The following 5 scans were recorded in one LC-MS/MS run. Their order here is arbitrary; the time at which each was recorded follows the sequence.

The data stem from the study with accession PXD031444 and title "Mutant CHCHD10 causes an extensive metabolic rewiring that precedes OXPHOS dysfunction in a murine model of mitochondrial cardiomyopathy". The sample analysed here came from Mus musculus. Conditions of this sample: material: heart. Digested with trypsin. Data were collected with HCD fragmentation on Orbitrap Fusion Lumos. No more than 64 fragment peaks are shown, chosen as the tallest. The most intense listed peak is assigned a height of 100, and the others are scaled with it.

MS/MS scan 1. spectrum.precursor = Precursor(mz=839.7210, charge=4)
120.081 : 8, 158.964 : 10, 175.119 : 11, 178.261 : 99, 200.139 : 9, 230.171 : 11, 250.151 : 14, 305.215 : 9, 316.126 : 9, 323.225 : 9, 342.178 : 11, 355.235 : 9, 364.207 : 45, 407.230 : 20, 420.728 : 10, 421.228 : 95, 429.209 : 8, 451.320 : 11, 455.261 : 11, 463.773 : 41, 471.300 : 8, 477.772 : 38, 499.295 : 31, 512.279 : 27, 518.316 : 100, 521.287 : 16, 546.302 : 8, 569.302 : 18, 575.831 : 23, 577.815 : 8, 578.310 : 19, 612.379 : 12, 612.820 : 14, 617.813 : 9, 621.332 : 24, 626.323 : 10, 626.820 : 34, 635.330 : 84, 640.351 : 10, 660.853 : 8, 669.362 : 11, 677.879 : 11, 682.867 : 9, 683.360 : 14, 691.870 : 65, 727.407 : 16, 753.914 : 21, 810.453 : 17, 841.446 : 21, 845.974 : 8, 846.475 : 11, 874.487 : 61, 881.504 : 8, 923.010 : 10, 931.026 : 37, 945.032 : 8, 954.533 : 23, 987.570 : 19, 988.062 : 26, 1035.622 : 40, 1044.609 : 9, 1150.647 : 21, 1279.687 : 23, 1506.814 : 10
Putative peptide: [+304.2071]-GHLDNISNNLLIGAINIEN[+0.9840]GK[+304.2071]ANSVR, 99%
Matched peaks:
120.081 : 8 ?, 158.964 : 10 ?, 175.119 : 11 y1, 178.261 : 99 ?, 200.139 : 9 ?, 230.171 : 11 ?, 250.151 : 14 b2(2+), 305.215 : 9 intact tag, 316.126 : 9 SNN internal, 323.225 : 9 ?, 342.178 : 11 NNL internal, 355.235 : 9 LIGA internal, 364.207 : 45 b4(2+), 407.230 : 20 ?, 420.728 : 10 ?, 421.228 : 95 b5(2+), 429.209 : 8 NISN internal, 451.320 : 11 ?, 455.261 : 11 NNLL internal, 463.773 : 41 ?, 471.300 : 8 a2, 477.772 : 38 b6(2+), 499.295 : 31 b2, 512.279 : 27 b7-H2O(2+), 518.316 : 100 y7(2+), 521.287 : 16 b7(2+), 546.302 : 8 y5, 569.302 : 18 b8-H2O(2+), 575.831 : 23 y8(2+), 577.815 : 8 ?, 578.310 : 19 b8(2+), 612.379 : 12 b3, 612.820 : 14 ?, 617.813 : 9 ?, 621.332 : 24 ?, 626.323 : 10 b9-H2O(2+), 626.820 : 34 b9-NH3(2+), 635.330 : 84 b9(2+), 640.351 : 10 y9(2+), 660.853 : 8 ?, 669.362 : 11 ?, 677.879 : 11 ?, 682.867 : 9 b10-H2O(2+), 683.360 : 14 b10-NH3(2+), 691.870 : 65 b10(2+), 727.407 : 16 b4, 753.914 : 21 y11(2+), 810.453 : 17 y12(2+), 841.446 : 21 b5, 845.974 : 8 y13(2+), 846.475 : 11 y13(2+) isotope, 874.487 : 61 y14(2+), 881.504 : 8 ?, 923.010 : 10 ?, 931.026 : 37 y15(2+), 945.032 : 8 ?, 954.533 : 23 b6, 987.570 : 19 y16(2+), 988.062 : 26 ?, 1035.622 : 40 y7, 1044.609 : 9 ?, 1150.647 : 21 y8, 1279.687 : 23 y9, 1506.814 : 10 y11
RT: 77.6 min

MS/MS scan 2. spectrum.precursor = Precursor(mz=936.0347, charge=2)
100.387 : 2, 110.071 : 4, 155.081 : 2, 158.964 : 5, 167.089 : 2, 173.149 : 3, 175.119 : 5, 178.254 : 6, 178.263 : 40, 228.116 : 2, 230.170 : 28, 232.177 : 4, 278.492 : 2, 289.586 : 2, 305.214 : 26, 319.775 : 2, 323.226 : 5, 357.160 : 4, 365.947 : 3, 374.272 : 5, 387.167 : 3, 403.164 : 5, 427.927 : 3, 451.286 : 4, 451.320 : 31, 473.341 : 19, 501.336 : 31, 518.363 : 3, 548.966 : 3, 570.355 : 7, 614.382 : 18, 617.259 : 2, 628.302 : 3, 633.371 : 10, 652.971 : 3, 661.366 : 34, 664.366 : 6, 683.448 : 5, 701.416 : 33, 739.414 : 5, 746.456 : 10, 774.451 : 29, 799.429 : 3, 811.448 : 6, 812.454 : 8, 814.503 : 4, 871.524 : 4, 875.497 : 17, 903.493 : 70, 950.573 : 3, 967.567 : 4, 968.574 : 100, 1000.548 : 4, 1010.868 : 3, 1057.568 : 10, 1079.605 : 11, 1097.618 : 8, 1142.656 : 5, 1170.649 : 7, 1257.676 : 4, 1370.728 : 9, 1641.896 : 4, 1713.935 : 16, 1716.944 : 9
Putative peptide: [+304.2071]-PVC[+57.0215]LEPGISYK[+304.2071], 99%
Matched peaks:
100.387 : 2 ?, 110.071 : 4 ?, 155.081 : 2 PG internal, 158.964 : 5 ?, 167.089 : 2 ?, 173.149 : 3 ?, 175.119 : 5 ?, 178.254 : 6 ?, 178.263 : 40 ?, 228.116 : 2 ?, 230.170 : 28 ?, 232.177 : 4 ?, 278.492 : 2 ?, 289.586 : 2 ?, 305.214 : 26 intact tag, 319.775 : 2 ?, 323.226 : 5 ?, 357.160 : 4 ?, 365.947 : 3 ?, 374.272 : 5 a1, 387.167 : 3 ?, 403.164 : 5 C[+57.0215]LE internal, 427.927 : 3 ?, 451.286 : 4 ?, 451.320 : 31 y1, 473.341 : 19 a2, 501.336 : 31 b2, 518.363 : 3 ?, 548.966 : 3 ?, 570.355 : 7 ?, 614.382 : 18 y2, 617.259 : 2 ?, 628.302 : 3 ?, 633.371 : 10 a3, 652.971 : 3 ?, 661.366 : 34 b3, 664.366 : 6 ?, 683.448 : 5 ?, 701.416 : 33 y3, 739.414 : 5 ?, 746.456 : 10 a4, 774.451 : 29 b4, 799.429 : 3 ?, 811.448 : 6 ?, 812.454 : 8 ?, 814.503 : 4 y4, 871.524 : 4 y5, 875.497 : 17 a5, 903.493 : 70 b5, 950.573 : 3 ?, 967.567 : 4 ?, 968.574 : 100 y6, 1000.548 : 4 b6, 1010.868 : 3 ?, 1057.568 : 10 b7, 1079.605 : 11 y7-H2O, 1097.618 : 8 y7, 1142.656 : 5 a8, 1170.649 : 7 b8, 1257.676 : 4 b9, 1370.728 : 9 y9, 1641.896 : 4 ?, 1713.935 : 16 ?, 1716.944 : 9 ?
RT: 64.7 min

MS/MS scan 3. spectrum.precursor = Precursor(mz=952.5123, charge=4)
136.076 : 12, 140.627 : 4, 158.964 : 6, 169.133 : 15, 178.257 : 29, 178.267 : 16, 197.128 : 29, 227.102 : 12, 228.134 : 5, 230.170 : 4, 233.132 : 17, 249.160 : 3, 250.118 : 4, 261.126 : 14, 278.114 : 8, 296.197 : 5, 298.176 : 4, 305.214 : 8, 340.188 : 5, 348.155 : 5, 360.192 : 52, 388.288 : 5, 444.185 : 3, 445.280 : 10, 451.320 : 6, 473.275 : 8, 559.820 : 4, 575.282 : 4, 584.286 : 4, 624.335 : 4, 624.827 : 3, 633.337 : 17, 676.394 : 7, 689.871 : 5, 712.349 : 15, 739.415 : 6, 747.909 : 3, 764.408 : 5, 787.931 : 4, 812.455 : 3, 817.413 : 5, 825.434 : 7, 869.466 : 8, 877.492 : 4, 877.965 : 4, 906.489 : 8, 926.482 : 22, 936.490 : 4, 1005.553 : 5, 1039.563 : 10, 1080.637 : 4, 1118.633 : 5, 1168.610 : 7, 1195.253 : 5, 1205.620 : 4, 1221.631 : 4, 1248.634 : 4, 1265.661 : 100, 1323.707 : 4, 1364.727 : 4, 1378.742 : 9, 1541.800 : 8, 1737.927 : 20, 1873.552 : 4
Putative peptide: M[+15.9949]LVQDK[+304.2071]TEVLNYTTIPVYLPEITIGAHQGSR, 99%
Matched peaks:
136.076 : 12 immonium Y, 140.627 : 4 ?, 158.964 : 6 ?, 169.133 : 15 ?, 178.257 : 29 ?, 178.267 : 16 ?, 197.128 : 29 b2-CH4SO, 227.102 : 12 PE internal, 228.134 : 5 VQ internal, 230.170 : 4 ?, 233.132 : 17 a2, 249.160 : 3 ?, 250.118 : 4 NY-CO internal, 261.126 : 14 b2, 278.114 : 8 NY internal, 296.197 : 5 b3-CH4SO, 298.176 : 4 ?, 305.214 : 8 intact tag, 340.188 : 5 LPE internal, 348.155 : 5 ?, 360.192 : 52 b3, 388.288 : 5 ?, 444.185 : 3 ?, 445.280 : 10 ?, 451.320 : 6 ?, 473.275 : 8 IPVY internal, 559.820 : 4 b7-H2O(2+), 575.282 : 4 ?, 584.286 : 4 y5, 624.335 : 4 b8-H2O(2+), 624.827 : 3 b8-NH3(2+), 633.337 : 17 b8(2+), 676.394 : 7 QDK[+304.2071] internal, 689.871 : 5 y13(2+), 712.349 : 15 y7, 739.415 : 6 b10(2+), 747.909 : 3 ?, 764.408 : 5 ?, 787.931 : 4 b11-NH3(2+), 812.455 : 3 ?, 817.413 : 5 ?, 825.434 : 7 y8, 869.466 : 8 y16(2+), 877.492 : 4 ?, 877.965 : 4 b12(2+), 906.489 : 8 ?, 926.482 : 22 y9, 936.490 : 4 ?, 1005.553 : 5 ?, 1039.563 : 10 y10, 1080.637 : 4 ?, 1118.633 : 5 b7-H2O, 1168.610 : 7 y11, 1195.253 : 5 ?, 1205.620 : 4 ?, 1221.631 : 4 ?, 1248.634 : 4 b8-NH3, 1265.661 : 100 b8, 1323.707 : 4 ?, 1364.727 : 4 b9, 1378.742 : 9 y13, 1541.800 : 8 y14, 1737.927 : 20 y16, 1873.552 : 4 ?
RT: 93.9 min

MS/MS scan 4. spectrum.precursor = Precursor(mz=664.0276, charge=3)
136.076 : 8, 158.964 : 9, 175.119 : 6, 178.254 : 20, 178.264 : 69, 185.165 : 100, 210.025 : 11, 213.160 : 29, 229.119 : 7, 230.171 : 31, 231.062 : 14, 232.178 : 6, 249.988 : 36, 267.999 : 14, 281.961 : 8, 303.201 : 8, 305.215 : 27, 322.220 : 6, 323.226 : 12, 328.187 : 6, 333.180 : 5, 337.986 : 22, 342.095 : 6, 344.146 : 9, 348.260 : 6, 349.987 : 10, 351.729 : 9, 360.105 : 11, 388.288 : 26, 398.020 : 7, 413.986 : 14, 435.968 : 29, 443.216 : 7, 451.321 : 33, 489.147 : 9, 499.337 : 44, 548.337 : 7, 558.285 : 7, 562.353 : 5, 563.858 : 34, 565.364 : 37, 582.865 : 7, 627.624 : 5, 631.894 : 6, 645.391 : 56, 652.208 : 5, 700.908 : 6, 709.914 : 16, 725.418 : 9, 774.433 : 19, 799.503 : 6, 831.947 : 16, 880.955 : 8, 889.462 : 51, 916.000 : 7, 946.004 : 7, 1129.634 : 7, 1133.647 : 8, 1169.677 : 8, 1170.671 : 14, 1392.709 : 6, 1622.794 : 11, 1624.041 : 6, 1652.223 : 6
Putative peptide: VIDDEEYEK[+304.2071]NK[+304.2071], 99%
Matched peaks:
136.076 : 8 immonium Y, 158.964 : 9 ?, 175.119 : 6 ?, 178.254 : 20 ?, 178.264 : 69 ?, 185.165 : 100 a2, 210.025 : 11 ?, 213.160 : 29 b2, 229.119 : 7 ID internal, 230.171 : 31 ?, 231.062 : 14 DD internal, 232.178 : 6 ?, 249.988 : 36 ?, 267.999 : 14 ?, 281.961 : 8 ?, 303.201 : 8 ?, 305.215 : 27 intact tag, 322.220 : 6 ?, 323.226 : 12 ?, 328.187 : 6 b3, 333.180 : 5 ?, 337.986 : 22 ?, 342.095 : 6 DDE-H2O internal, 344.146 : 9 IDD internal, 348.260 : 6 ?, 349.987 : 10 ?, 351.729 : 9 ?, 360.105 : 11 DDE internal, 388.288 : 26 ?, 398.020 : 7 ?, 413.986 : 14 ?, 435.968 : 29 ?, 443.216 : 7 b4, 451.321 : 33 y1, 489.147 : 9 DDEE internal, 499.337 : 44 y3(2+), 548.337 : 7 y2-NH3, 558.285 : 7 ?, 562.353 : 5 EK[+304.2071] internal, 563.858 : 34 y4(2+), 565.364 : 37 y2, 582.865 : 7 ?, 627.624 : 5 ?, 631.894 : 6 ?, 645.391 : 56 y5(2+), 652.208 : 5 ?, 700.908 : 6 y6-H2O(2+), 709.914 : 16 y6(2+), 725.418 : 9 YEK[+304.2071] internal, 774.433 : 19 y7(2+), 799.503 : 6 ?, 831.947 : 16 y8(2+), 880.955 : 8 y9-NH3(2+), 889.462 : 51 y9(2+), 916.000 : 7 ?, 946.004 : 7 y10(2+), 1129.634 : 7 ?, 1133.647 : 8 ?, 1169.677 : 8 ?, 1170.671 : 14 ?, 1392.709 : 6 ?, 1622.794 : 11 ?, 1624.041 : 6 ?, 1652.223 : 6 ?
RT: 27.1 min

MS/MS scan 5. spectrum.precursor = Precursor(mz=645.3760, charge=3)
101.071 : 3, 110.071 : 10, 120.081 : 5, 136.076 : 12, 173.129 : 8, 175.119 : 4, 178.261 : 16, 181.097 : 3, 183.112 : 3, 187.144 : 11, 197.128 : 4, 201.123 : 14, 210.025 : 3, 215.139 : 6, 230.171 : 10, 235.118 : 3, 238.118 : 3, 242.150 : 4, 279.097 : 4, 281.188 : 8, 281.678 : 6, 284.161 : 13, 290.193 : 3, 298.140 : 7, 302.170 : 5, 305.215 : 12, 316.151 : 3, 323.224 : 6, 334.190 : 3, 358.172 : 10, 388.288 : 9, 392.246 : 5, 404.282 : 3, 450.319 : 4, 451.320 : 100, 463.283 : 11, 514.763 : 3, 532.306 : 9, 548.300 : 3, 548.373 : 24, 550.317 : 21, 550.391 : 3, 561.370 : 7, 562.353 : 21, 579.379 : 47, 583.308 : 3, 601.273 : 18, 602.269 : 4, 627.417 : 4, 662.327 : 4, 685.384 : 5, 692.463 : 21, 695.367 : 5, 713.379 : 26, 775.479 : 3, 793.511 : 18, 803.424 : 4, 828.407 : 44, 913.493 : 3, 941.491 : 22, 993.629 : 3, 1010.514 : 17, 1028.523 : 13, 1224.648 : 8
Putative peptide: [+304.2071]-SASYN[+0.9840]LSLTLQK[+304.2071], 99%
Matched peaks:
101.071 : 3 immonium Q, 110.071 : 10 ?, 120.081 : 5 ?, 136.076 : 12 immonium Y, 173.129 : 8 LS-CO internal, 175.119 : 4 ?, 178.261 : 16 ?, 181.097 : 3 ?, 183.112 : 3 LS-H2O internal, 187.144 : 11 LT-CO internal, 197.128 : 4 LT-H2O internal, 201.123 : 14 LS internal, 210.025 : 3 ?, 215.139 : 6 LT internal, 230.171 : 10 ?, 235.118 : 3 ?, 238.118 : 3 ?, 242.150 : 4 LQ internal, 279.097 : 4 YN[+0.9840] internal, 281.188 : 8 ?, 281.678 : 6 y2-NH3(2+), 284.161 : 13 SLT-H2O internal, 290.193 : 3 y2(2+), 298.140 : 7 N[+0.9840]LS-H2O internal, 302.170 : 5 SLT internal, 305.215 : 12 intact tag, 316.151 : 3 N[+0.9840]LS internal, 323.224 : 6 ?, 334.190 : 3 ?, 358.172 : 10 ?, 388.288 : 9 ?, 392.246 : 5 b1, 404.282 : 3 ?, 450.319 : 4 ?, 451.320 : 100 y1, 463.283 : 11 b2, 514.763 : 3 ?, 532.306 : 9 b3-H2O, 548.300 : 3 ?, 548.373 : 24 ?, 550.317 : 21 b3, 550.391 : 3 ?, 561.370 : 7 y2-H2O, 562.353 : 21 y2-NH3, 579.379 : 47 y2, 583.308 : 3 ?, 601.273 : 18 ?, 602.269 : 4 ?, 627.417 : 4 ?, 662.327 : 4 ?, 685.384 : 5 a4, 692.463 : 21 y3, 695.367 : 5 b4-H2O, 713.379 : 26 b4, 775.479 : 3 ?, 793.511 : 18 y4, 803.424 : 4 ?, 828.407 : 44 b5, 913.493 : 3 a6, 941.491 : 22 b6, 993.629 : 3 y6, 1010.514 : 17 b7-H2O, 1028.523 : 13 b7, 1224.648 : 8 b9-H2O
RT: 69.0 min